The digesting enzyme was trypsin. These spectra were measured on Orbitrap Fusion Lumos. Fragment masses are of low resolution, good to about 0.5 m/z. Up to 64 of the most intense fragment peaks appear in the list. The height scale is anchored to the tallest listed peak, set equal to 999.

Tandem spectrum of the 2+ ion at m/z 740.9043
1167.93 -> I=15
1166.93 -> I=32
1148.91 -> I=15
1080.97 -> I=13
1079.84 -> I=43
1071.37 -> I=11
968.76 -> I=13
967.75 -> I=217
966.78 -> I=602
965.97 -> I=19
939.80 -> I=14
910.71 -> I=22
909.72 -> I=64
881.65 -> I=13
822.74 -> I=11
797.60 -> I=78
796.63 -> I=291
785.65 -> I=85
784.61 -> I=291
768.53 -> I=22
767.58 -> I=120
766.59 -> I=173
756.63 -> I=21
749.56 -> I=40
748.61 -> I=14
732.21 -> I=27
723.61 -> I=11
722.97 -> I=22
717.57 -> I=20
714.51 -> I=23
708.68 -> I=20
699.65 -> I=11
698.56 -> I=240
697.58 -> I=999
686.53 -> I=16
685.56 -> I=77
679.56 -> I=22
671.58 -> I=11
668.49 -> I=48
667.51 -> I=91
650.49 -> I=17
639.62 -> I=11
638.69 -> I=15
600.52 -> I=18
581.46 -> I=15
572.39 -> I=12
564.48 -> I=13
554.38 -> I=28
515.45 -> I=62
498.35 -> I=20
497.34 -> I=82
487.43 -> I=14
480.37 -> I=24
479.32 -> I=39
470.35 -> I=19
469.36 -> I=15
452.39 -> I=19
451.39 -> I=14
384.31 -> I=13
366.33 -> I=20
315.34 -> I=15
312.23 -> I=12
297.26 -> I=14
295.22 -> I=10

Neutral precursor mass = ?
Evaluating 2 × (m/z − 1.00728) gives 1479.794 Da.

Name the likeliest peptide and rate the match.
* EGQSIGIVPPGLDAK (confidence 0.99)

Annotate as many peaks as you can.
ion	m/z
y7	697.58
y10	966.78
b8	784.61
y8	796.63
y7 M+1	698.56
y10 M+1	967.75
b8-H2O	766.59
b7-H2O	667.51
b8 M+1	785.65
b5-H2O	497.34
y8 M+1	797.60
b7	685.56
y9	909.72
b5	515.45
y11	1079.84
y12	1166.93
b6-H2O	554.38
p-H2O++	732.21
y9 M+1	910.71
y7-H2O	679.56
a8	756.63
b7 M+1	686.53
y12 M+1	1167.93
y11 M+1	1080.97

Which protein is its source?
Ferredoxin--NADP reductase, chloroplastic (SELMODRAFT_272335, D8TDR8), residues 131 to 145 (other genes whose proteins hold it: 1).

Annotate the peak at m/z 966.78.
The peak at m/z 966.78 is y10: the last 10 residues (GIVPPGLDAK), charge 1+.

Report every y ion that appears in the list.
y7, y8, y9, y10, y11 and y12.

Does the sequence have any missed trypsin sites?
Zero missed sites.